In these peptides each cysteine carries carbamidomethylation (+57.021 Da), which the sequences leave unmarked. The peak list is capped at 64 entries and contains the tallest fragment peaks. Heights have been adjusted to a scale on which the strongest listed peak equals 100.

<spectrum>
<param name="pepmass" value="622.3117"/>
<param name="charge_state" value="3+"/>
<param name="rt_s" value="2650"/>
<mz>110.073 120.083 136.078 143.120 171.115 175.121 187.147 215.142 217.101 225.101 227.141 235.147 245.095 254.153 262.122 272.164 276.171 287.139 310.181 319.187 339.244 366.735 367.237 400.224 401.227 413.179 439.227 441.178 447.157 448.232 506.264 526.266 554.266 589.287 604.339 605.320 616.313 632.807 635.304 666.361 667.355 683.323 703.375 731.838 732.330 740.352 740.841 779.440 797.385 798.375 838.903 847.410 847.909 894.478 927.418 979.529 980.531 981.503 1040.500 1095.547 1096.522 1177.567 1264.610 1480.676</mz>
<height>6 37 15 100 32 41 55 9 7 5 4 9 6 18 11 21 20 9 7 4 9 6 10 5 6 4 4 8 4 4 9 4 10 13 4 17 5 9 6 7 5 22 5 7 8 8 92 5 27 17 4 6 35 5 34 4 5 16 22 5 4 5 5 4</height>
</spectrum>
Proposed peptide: GITIN(+0.98)TSHIEYETETR
P(correct): 99%
Elemental formula: C79H125N21O31 | Calculated mass: 1863.8850 Da | Precursor error: +15.1 ppm | Intensity explained: 73% | Bonds covered: 13 of 15 | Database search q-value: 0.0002 | Protein match: Elongation factor Tu (tuf, A0A2R7ZTT3) | Protein's organism: Carnobacterium divergens | Residues the ladder does not order: G1-I2, T13-E14
Explained peaks: 110.073 imm(H) | 136.078 imm(Y) | 143.120 a2 | 171.115 b2 | 175.121 y1 | 187.147 int(IT-CO) | 215.142 int(IT) | 225.101 int(SH) | 254.153 b3-H2O | 272.164 b3 | 276.171 y2 | 367.237 b4-H2O | 441.178 int(N(+0.98)TSH) | 506.264 y4 | 589.287 y9++ | 616.313 p-H2O+++ | 632.807 y10++ | 635.304 y5 | 683.323 y11++ | 731.838 y12-H2O++ | 732.330 y12-NH3++ | 740.841 y12++ | 797.385 y13++ | 798.375 y6 | 838.903 y14-H2O++ | 847.909 y14++ | 927.418 y7 | 1040.500 y8 | 1177.567 y9 | 1480.676 y12

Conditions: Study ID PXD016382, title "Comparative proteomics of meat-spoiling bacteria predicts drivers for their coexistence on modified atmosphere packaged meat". Recorded for this sample: material: bacterial cells; medium: meat simulation medium; time: exponential growth phase. Digest: trypsin. Precursors were fragmented using HCD; instrument: Q Exactive HF-X.